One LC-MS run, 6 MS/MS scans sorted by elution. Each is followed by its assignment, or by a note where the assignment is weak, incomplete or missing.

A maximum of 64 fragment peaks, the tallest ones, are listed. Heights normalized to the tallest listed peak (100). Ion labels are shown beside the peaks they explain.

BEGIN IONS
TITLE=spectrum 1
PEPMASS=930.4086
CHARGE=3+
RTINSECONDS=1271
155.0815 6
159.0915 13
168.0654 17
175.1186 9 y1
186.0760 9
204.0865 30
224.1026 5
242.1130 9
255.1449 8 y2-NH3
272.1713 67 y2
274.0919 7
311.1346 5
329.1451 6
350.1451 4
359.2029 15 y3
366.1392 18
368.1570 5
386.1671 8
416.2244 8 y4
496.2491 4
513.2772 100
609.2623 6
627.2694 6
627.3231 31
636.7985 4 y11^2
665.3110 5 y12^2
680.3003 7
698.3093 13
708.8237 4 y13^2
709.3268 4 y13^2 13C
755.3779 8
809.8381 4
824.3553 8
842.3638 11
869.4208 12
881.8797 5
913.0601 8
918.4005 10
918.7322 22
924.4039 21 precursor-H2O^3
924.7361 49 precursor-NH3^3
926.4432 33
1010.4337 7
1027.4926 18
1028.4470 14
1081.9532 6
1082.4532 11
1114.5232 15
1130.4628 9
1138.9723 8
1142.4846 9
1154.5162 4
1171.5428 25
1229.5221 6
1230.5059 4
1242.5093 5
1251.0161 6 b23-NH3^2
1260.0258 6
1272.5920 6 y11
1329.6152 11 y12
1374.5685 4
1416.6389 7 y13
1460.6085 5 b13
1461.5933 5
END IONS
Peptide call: PAQEEVPES(ph)PQTSGPEAENRC(cam)GSPR
Probability correct: 45%
Close rivals: none

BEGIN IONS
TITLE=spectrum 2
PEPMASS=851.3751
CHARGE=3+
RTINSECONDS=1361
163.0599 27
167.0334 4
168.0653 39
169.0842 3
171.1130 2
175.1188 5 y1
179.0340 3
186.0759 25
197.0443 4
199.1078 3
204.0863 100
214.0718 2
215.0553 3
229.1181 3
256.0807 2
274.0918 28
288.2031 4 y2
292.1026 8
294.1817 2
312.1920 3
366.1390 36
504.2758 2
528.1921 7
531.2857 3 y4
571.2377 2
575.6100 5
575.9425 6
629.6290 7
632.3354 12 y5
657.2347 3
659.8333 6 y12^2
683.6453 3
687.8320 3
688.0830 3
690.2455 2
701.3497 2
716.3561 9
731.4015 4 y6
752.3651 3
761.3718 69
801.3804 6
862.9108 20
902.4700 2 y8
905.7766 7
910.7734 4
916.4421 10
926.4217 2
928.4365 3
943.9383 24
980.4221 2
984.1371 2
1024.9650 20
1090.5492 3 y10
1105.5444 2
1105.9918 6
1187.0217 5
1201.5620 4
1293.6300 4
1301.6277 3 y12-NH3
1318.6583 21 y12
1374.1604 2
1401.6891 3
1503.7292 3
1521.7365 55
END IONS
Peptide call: DKIY(ph)M(ox)Y(ph)GGKIDSTGNVTNELR as its M+2 isotope
Probability correct: 90%
Close rivals: none
Chemical formula: C102H166N28O42P2S
Matched intensity: 10%
Bonds covered: 8 of 20

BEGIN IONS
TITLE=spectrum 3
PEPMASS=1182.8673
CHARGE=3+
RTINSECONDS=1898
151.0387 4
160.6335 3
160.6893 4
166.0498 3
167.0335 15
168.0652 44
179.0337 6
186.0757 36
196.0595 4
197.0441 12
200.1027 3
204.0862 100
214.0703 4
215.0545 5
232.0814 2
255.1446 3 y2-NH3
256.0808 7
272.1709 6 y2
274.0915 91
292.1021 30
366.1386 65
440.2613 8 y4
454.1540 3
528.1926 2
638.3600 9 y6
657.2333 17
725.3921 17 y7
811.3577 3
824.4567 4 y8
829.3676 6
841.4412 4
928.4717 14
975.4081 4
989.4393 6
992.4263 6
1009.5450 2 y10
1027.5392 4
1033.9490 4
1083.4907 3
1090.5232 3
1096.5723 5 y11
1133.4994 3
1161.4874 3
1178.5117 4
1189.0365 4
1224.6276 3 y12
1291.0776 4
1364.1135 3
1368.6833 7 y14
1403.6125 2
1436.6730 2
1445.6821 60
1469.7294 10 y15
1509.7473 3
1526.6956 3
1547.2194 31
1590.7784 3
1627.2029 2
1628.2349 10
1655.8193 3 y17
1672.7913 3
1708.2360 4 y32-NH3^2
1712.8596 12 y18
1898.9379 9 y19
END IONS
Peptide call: NLM(ox)AMAQETGDNLY(ph)WGSVTGSQSNAVSPTPAPR
Probability correct: 55%
Close rivals: NLM(ox)AMAQET(ph)GDNLYWGSVTGSQSNAVSPTPAPR 20%; NLMAM(ox)AQET(ph)GDNLYWGSVTGSQSNAVSPTPAPR 15%
Localization is not certain.

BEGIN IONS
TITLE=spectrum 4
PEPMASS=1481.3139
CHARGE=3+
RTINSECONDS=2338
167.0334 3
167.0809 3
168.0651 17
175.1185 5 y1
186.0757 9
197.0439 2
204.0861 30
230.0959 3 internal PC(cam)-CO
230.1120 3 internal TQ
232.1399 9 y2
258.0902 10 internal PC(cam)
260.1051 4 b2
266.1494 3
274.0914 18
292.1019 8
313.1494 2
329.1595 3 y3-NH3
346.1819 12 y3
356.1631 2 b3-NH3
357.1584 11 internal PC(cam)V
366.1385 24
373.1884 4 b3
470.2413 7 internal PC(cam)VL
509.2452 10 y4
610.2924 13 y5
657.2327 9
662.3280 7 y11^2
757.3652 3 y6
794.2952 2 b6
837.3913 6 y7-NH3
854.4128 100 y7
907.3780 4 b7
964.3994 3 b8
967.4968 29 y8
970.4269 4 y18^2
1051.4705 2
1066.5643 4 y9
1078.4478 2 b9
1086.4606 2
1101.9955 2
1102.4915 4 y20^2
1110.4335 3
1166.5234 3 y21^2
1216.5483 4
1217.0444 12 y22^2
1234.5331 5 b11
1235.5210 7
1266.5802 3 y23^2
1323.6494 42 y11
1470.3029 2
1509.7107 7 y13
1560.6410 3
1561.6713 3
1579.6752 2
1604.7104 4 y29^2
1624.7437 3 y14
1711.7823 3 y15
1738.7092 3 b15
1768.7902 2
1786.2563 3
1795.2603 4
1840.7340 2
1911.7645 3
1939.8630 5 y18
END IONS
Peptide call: QMLC(cam)TC(cam)LGNGVSC(cam)QETAVTQTYGGNSN(deam)GEPC(cam)VLPFTYNGR
Probability correct: 98%
Close rivals: none
Chemical formula: C183H285N53O66S5
Matched intensity: 67%
Bonds covered: 26 of 39

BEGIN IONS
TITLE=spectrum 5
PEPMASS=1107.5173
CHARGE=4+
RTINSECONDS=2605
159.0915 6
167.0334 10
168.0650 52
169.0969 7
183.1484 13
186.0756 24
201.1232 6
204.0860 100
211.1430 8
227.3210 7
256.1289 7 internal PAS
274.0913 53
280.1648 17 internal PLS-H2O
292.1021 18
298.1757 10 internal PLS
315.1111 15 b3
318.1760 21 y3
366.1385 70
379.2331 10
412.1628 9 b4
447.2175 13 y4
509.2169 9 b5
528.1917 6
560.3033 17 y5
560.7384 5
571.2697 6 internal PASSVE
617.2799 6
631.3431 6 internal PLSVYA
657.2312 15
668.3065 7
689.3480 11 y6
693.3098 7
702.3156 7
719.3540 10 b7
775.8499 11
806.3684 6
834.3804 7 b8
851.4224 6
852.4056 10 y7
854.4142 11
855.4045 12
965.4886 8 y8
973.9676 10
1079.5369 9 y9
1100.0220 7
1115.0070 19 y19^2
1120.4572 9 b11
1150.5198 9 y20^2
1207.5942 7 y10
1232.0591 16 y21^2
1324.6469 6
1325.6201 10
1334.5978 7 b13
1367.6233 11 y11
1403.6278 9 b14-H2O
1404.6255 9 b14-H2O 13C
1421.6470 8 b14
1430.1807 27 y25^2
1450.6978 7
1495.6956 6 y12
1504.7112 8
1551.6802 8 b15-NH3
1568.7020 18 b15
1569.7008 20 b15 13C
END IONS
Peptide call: C(cam)GPPPPIDNGDITSFPLSVYAPASSVEYQC(cam)QNLYQ(deam)LEGNK
Probability correct: 95%
Close rivals: none
Chemical formula: C195H292N48O66S2
Matched intensity: 41%
Bonds covered: 22 of 39

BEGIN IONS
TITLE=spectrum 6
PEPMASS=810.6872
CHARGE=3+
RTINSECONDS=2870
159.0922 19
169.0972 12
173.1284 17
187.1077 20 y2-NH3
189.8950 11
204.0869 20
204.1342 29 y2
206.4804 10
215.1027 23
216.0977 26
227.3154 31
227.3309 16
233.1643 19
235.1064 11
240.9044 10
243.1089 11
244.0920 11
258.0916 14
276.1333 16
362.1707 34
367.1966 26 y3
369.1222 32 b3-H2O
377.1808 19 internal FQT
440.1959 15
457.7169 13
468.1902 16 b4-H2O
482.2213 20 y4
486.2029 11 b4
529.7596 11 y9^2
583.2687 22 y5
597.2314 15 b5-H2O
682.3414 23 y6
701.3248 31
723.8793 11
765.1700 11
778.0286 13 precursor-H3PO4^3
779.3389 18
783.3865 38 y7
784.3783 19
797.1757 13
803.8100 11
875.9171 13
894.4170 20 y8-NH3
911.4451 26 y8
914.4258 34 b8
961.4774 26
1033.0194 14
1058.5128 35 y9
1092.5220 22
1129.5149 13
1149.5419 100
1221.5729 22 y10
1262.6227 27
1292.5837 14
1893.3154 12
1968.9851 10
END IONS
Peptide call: EPC(cam)VESLVS(ph)QYFQTVTDYGK
Probability correct: 90%
Close rivals: EPC(cam)VESLVSQY(ph)FQTVTDYGK 5%
Localization is not certain.
Chemical formula: C104H157N24O39PS
Matched intensity: 38%
Bonds covered: 11 of 19

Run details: Tissue samples come in paired C and N pieces from nine donors (G2–G10), possibly cancer and adjacent normal tissue. Plasma and RB samples were processed in triplicate with additional pretreatment variants (SMSC, RPR). Experimental condition: material: plasma. Cleavage enzyme: trypsin. The fragments were produced by HCD.